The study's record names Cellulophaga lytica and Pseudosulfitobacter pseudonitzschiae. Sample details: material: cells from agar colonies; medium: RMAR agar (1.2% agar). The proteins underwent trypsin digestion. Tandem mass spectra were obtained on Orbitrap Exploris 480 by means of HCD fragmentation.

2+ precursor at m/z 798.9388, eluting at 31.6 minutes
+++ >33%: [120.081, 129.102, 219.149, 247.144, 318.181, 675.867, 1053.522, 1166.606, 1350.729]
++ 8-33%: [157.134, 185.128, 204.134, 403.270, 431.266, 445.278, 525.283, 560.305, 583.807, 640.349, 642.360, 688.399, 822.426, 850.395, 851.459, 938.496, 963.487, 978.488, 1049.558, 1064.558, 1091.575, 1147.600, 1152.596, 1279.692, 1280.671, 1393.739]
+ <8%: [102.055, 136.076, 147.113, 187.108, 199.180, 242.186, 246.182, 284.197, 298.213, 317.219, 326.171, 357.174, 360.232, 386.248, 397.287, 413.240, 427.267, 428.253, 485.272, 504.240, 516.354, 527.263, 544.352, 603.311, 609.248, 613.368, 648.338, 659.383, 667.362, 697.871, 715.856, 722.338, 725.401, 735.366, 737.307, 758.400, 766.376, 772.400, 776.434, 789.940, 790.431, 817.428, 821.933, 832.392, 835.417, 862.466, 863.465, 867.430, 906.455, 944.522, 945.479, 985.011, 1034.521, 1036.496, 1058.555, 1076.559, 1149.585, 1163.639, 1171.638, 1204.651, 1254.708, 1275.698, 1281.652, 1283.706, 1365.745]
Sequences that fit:
1. FVALLDSYKDQLKG | firm, 99%
Monoisotopic mass: 1595.8559 Da | Error: +4.5 ppm | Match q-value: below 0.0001
Peak labels:
ion	m/z
immonium F	120.081
immonium Y	136.076
internal-AL-CO	157.134
internal-AL	185.128
y2-NH3	187.108
y2	204.134
a2	219.149
internal-LK	242.186
b2	247.144
internal-VAL	284.197
internal-ALL	298.213
y3	317.219
b3	318.181
internal-DQL	357.174
a4	403.270
internal-ALLD	413.240
y4-H2O	427.267
y4-NH3	428.253
b4	431.266
y4	445.278
internal-KDQL	485.272
a5	516.354
y9++	527.263
b5	544.352
y5	560.305
y10++	583.807
y11++	640.349
b6	659.383
y12++	675.867
y6	688.399
y13++	725.401
y7	851.459
y8	938.496
y9-NH3	1036.496
y9	1053.522
y10-NH3	1149.585
b10	1152.596
y10	1166.606
y11	1279.692
y12	1350.729
a12	1365.745
b12	1393.739